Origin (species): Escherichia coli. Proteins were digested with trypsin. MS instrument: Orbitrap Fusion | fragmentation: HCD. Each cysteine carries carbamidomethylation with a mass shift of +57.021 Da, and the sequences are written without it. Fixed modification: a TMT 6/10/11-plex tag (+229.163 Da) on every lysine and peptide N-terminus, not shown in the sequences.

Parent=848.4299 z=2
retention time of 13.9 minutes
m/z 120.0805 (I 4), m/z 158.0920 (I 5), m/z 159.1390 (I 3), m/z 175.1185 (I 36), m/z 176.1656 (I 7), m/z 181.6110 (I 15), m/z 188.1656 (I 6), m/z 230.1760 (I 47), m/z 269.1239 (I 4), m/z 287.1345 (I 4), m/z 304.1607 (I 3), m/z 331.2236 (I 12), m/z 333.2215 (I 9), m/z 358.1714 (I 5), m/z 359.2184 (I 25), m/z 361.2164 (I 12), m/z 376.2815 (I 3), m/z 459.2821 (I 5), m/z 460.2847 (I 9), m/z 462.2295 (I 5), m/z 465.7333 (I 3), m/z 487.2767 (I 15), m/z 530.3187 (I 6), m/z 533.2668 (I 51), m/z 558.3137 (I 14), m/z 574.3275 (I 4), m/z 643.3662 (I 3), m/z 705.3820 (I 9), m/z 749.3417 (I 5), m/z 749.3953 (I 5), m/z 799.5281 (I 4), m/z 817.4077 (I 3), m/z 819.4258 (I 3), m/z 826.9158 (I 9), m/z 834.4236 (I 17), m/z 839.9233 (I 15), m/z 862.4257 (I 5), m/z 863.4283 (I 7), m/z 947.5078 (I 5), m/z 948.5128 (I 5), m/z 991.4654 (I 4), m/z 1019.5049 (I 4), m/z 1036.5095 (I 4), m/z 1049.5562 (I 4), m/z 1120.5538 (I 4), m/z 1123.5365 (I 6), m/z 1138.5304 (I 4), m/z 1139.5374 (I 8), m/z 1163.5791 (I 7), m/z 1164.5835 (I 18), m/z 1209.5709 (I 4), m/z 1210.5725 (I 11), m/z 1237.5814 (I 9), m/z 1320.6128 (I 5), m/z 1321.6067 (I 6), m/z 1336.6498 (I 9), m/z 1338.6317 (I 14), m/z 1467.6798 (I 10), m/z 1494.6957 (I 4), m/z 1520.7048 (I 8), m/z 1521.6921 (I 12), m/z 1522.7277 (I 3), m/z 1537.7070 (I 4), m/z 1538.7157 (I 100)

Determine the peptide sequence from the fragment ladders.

Neutral precursor mass: 1694.845 Da, from m/z 848.4299 at charge 2+.

Take water plus a proton (19.018) as the start and read the y series from the C-terminus:
y1 175.1185: +156.1007 = R
y2 304.1607: +129.0422 = E
y4 462.2295: +158.0688 = a mass that would fit A + S, or G + T
y5 533.2668: +71.0373 = A
y7 749.3417: +216.0749 = a mass that would fit D + T, or E + S
y8 862.4257: +113.0840 = L/I
y9 991.4654: +129.0397 = E
y10 1138.5304: +147.0650 = F
y11 1209.5709: +71.0405 = A
Last y ion to whole peptide (MH+): 486.28 = a mass that would fit A + W, or E + Q, after taking off the terminal +229.16

b ions: N-terminus first, starting mass one proton (1.007):
b1 359.2184: +358.2111 = E with the terminal +229.16
b2 487.2767: +128.0583 = Q
b3 558.3137: +71.0370 = A
b4 705.3820: +147.0683 = F
b5 834.4236: +129.0416 = E
b6 947.5078: +113.0842 = L/I
b8 1163.5791: +216.0713 = a mass that would fit D + T, or E + S

So far the sequence reads EQAFEL[gap 216.0713]A[gap 158.0688]ER, with masses in place of the unread parts. L stands for leucine or isoleucine, which have the same mass.

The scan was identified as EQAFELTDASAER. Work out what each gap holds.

TD weighs 216.075, for the gap of 216.0713.
SA weighs 158.069, for the gap of 158.0688.
Its calculated mass is 1694.831 Da, and the precursor gives 1694.845.

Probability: 99%
Interpreted peaks:
120.0805  immonium F
158.0920  y1-NH3
175.1185  y1
287.1345  y2-NH3
304.1607  y2
331.2236  a1
358.1714  y3-NH3
359.2184  b1
459.2821  a2
462.2295  y4
487.2767  b2
530.3187  a3
533.2668  y5
558.3137  b3
705.3820  b4
749.3417  y7
834.4236  b5
862.4257  y8
947.5078  b6
948.5128  b6 isotope
991.4654  y9
1138.5304  y10
1163.5791  b8
1209.5709  y11
1320.6128  y12-NH3
1321.6067  y12-NH3 isotope